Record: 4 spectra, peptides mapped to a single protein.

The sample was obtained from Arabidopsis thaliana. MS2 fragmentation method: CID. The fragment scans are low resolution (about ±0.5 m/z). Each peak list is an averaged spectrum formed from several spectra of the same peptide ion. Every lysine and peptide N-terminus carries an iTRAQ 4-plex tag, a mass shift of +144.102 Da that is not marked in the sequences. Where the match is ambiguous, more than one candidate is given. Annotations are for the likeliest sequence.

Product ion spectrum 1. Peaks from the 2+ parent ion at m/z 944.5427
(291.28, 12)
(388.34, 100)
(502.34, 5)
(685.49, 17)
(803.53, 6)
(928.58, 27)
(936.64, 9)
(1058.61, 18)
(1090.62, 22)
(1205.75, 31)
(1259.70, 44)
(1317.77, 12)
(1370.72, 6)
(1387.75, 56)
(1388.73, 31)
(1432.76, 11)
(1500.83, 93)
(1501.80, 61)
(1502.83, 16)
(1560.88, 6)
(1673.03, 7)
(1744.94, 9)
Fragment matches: 291.28 -> y1; 388.34 -> y2; 928.58 -> y7; 1317.77 -> y10; 1673.03 -> y13; 1259.70 -> b10; 1387.75 -> b11; 1500.83 -> b12; 1370.72 -> b11-NH3; 803.53 -> a6; 1388.73 -> b11 isotope; 1501.80 -> b12 isotope
Proposed peptide: AIQNLFEEGIQLPK
Confidence in the match: almost certain
Could also be: none

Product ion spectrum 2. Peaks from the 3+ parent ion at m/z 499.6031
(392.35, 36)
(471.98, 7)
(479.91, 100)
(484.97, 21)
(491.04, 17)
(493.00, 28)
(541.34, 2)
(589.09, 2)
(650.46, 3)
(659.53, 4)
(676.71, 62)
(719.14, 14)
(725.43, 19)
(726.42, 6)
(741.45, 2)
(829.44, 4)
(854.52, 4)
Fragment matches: 392.35 -> y2; 725.43 -> y5; 829.44 -> b6; 479.91 -> b7++; 650.46 -> y4-H2O; 726.42 -> y5 isotope
Proposed peptide: NREEVGEFTK
Confidence in the match: almost certain
Could also be: none

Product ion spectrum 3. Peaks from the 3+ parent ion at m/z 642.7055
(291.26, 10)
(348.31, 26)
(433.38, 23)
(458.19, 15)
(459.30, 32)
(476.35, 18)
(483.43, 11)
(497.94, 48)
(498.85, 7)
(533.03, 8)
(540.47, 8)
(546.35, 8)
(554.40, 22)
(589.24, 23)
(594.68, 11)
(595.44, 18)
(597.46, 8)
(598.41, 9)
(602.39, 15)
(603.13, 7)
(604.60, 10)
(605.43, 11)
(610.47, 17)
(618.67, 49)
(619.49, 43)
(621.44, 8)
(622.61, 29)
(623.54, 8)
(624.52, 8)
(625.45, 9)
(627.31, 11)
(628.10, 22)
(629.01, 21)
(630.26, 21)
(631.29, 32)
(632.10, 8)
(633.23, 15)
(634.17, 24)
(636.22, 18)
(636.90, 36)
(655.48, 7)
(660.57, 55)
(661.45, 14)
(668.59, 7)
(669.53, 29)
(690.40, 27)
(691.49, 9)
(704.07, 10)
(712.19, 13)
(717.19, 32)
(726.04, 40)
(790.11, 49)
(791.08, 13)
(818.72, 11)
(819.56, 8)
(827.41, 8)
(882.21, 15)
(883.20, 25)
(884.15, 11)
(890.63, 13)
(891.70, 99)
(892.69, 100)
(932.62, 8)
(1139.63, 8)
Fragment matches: 291.26 -> y1; 348.31 -> y2; 476.35 -> y3; 589.24 -> y4; 690.40 -> y5; 932.62 -> y7; 433.38 -> b4++; 497.94 -> b5++; 554.40 -> b6++; 618.67 -> b7++; 669.53 -> b8++; 726.04 -> b9++; 790.11 -> b10++; 818.72 -> b11++; 660.57 -> b8-H2O++; 717.19 -> b9-H2O++; 636.90 -> parent-H2O+++; 691.49 -> y5 isotope
Proposed peptide: YRKEELETLQGK
Confidence in the match: almost certain
Could also be: none

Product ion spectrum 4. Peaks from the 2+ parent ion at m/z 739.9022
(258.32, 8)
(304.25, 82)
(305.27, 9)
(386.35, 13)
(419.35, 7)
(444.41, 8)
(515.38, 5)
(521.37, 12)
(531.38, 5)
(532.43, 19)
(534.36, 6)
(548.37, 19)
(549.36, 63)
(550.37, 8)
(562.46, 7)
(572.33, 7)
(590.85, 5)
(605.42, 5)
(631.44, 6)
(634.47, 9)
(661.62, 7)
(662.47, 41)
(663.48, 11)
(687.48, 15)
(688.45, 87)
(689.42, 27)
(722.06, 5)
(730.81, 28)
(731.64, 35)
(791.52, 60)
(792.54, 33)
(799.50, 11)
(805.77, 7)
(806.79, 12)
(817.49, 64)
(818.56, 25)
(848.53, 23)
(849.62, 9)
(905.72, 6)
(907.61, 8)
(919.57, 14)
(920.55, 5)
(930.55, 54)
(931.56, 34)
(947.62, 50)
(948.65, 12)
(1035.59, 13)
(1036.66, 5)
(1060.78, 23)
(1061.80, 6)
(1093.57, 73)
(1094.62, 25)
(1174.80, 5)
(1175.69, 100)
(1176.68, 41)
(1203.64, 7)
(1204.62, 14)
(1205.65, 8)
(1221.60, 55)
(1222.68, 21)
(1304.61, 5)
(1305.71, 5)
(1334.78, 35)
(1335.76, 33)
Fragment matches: 304.25 -> y2; 419.35 -> y3; 631.44 -> y5; 688.45 -> y6; 817.49 -> y7; 930.55 -> y8; 1093.57 -> y9; 1221.60 -> y10; 258.32 -> b1; 386.35 -> b2; 549.36 -> b3; 662.47 -> b4; 791.52 -> b5; 848.53 -> b6; 947.62 -> b7; 1060.78 -> b8; 1175.69 -> b9; 1304.61 -> b10; 515.38 -> y4-NH3; 799.50 -> y7-H2O; 1203.64 -> y10-H2O; 1204.62 -> y10-NH3; 531.38 -> b3-H2O; 521.37 -> a3; 634.47 -> a4; 919.57 -> a7; 532.43 -> y4 or b3-NH3; 730.81 -> parent-H2O++; 550.37 -> b3 isotope; 663.48 -> b4 isotope; 689.42 -> y6 isotope; 792.54 -> b5 isotope; 818.56 -> y7 isotope; 849.62 -> b6 isotope; 931.56 -> y8 isotope; 948.65 -> b7 isotope; 1061.80 -> b8 isotope; 1094.62 -> y9 isotope; 1176.68 -> b9 isotope; 1205.65 -> y10-NH3 isotope; 1222.68 -> y10 isotope; 1305.71 -> b10 isotope
Proposed peptide: LQYLEGVIDER
Confidence in the match: almost certain
Could also be: none

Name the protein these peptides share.
Lipoxygenase 2, chloroplastic (LOX2, P38418).

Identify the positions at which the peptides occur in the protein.
YRKEELETLQGK (215-226), NREEVGEFTK (227-236), AIQNLFEEGIQLPK (343-356), LQYLEGVIDER (847-857).

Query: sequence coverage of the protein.
The covered part amounts to 47 of 896 residues (5%).